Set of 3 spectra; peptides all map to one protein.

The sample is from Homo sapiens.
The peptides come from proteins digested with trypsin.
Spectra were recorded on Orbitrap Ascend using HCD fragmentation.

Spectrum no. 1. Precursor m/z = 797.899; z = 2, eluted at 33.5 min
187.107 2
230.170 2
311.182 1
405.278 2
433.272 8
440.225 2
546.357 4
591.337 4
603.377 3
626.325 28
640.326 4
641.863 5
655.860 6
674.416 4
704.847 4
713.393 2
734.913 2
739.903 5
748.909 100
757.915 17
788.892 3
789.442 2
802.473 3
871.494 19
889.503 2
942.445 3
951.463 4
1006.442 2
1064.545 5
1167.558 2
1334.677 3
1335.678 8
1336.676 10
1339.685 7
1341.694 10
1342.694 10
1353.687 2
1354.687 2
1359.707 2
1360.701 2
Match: [TMTpro]-QLGAQS[Phospho]PGREPA (confidence 99%)
Fragment annotation: 187.107 y2, 311.182 int PGR, 405.278 a1, 433.272 b1, 440.225 int PGRE, 546.357 b2, 591.337 b9-98^2, 603.377 b3, 626.325 y6, 640.326 b9^2, 655.860 b10-98^2, 674.416 b4, 704.847 b10^2, 748.909 prec-98^2, 788.892 prec-18^2, 802.473 b5, 871.494 b6-98, 951.463 b6-18, 1064.545 y11-98

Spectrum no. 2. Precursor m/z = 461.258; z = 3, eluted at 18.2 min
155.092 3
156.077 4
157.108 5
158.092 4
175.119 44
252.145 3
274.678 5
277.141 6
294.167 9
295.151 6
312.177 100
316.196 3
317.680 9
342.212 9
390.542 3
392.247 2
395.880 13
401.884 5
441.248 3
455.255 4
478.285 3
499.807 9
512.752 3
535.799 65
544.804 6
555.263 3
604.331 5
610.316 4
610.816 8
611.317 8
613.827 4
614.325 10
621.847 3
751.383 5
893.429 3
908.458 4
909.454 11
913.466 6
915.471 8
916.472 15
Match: [TMTpro]-SRT[Dehydrated]PVQDHR (confidence 85%)
Fragment annotation: 157.108 y1-18, 158.092 y1-17, 175.119 y1, 274.678 b2^2, 294.167 y2-18, 295.151 y2-17, 312.177 y2, 316.196 b3^2, 392.247 b1, 455.255 prec-18^3, 478.285 b6^2, 535.799 b7^2, 555.263 y4, 604.331 b8^2, 751.383 y6

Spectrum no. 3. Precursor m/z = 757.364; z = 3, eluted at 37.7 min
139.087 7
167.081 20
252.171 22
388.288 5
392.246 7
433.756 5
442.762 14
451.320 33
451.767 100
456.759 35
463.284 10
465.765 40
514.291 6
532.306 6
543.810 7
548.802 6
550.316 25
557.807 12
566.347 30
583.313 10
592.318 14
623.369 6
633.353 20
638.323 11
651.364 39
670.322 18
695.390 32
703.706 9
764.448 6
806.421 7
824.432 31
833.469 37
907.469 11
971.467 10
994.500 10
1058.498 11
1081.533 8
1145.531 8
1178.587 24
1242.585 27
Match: [TMTpro]-SASTIS[Phospho]PPSSM[Oxidation]EEDK[TMTpro] (confidence 99%)
Fragment annotation: 392.246 b1, 451.320 y1, 463.284 b2, 532.306 b3-18, 550.316 b3, 566.347 y2, 623.369 a4, 633.353 b4-18, 638.323 y9-64^2, 651.364 b4, 670.322 y9^2, 695.390 y3, 764.448 b5, 806.421 y4-18, 824.432 y4, 833.469 b6-98, 907.469 y5-64, 971.467 y5, 994.500 y6-64, 1058.498 y6, 1081.533 y7-64, 1145.531 y7, 1178.587 y8-64, 1242.585 y8

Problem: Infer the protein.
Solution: Microtubule-associated protein 1B (MAP1B, P46821).